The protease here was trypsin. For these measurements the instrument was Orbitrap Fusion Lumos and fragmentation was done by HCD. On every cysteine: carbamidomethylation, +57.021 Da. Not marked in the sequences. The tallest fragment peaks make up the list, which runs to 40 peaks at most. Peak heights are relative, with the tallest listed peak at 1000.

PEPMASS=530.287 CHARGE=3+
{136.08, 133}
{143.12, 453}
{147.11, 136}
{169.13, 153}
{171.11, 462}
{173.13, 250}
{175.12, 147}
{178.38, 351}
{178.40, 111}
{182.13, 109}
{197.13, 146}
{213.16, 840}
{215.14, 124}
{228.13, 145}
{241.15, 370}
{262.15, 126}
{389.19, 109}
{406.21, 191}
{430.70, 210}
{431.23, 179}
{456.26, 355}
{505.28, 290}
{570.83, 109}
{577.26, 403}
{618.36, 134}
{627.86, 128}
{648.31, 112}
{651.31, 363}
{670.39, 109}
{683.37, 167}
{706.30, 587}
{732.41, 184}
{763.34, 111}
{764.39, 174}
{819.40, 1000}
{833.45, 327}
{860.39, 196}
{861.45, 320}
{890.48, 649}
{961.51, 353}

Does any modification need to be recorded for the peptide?
None.

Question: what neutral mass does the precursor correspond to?
Evaluating 3 × (m/z − 1.00728) gives 1587.839 Da.

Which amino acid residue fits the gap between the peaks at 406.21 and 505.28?
A residue mass of 99.07, that of valine (V), matches the observed gap of 99.07.

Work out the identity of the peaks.
y1+ +K 147.11
y3+ +QM 406.21
y4+ +V 505.28
y5+ +I 618.36
y6+ +N 732.41
y8+ +AS 890.48
y9+ +A 961.51
b2+ +VA 171.11
y3-NH3+ 389.19
a2+ 143.12

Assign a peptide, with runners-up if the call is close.
VASDRVAASNIVQMK
P(correct): 99%
Other candidates: -